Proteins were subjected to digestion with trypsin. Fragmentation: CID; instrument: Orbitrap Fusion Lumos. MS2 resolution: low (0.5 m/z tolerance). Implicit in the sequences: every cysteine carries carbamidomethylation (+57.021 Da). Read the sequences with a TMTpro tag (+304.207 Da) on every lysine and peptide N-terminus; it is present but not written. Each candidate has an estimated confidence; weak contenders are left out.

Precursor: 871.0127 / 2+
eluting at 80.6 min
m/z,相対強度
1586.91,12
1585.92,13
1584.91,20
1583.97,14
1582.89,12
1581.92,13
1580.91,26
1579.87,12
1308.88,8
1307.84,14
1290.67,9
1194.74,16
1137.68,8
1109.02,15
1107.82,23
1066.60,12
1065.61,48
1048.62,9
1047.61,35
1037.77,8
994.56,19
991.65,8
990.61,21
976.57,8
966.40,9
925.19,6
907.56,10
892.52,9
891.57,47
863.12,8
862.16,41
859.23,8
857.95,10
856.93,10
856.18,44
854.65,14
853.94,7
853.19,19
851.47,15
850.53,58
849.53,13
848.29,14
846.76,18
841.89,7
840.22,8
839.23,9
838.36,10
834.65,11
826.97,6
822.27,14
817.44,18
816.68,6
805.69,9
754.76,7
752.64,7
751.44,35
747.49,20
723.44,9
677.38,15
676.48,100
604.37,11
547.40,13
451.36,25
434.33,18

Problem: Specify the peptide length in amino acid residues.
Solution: 11 residues.

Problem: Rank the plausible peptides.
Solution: ELGFVGSAPQK (confidence 99%)

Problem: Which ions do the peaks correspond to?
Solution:
y3	676.48
b5	850.53
b8	1065.61
y6	891.57
p-H2O 2+	862.16
b8-H2O	1047.61
b4	751.44
y1	451.36
y7	990.61
y4	747.49
b7	994.56
b1	434.33
y9	1194.74
b5 isotope	851.47
y3 isotope	677.38
y10	1307.84
b2	547.40
b8 isotope	1066.60
b3	604.37
y5	834.65
b6	907.56
b10	1290.67
b8-H2O isotope	1048.62
y6 isotope	892.52
a4	723.44
y8	1137.68
y7 isotope	991.65
b7-H2O	976.57
y10 isotope	1308.88
y5-H2O	816.68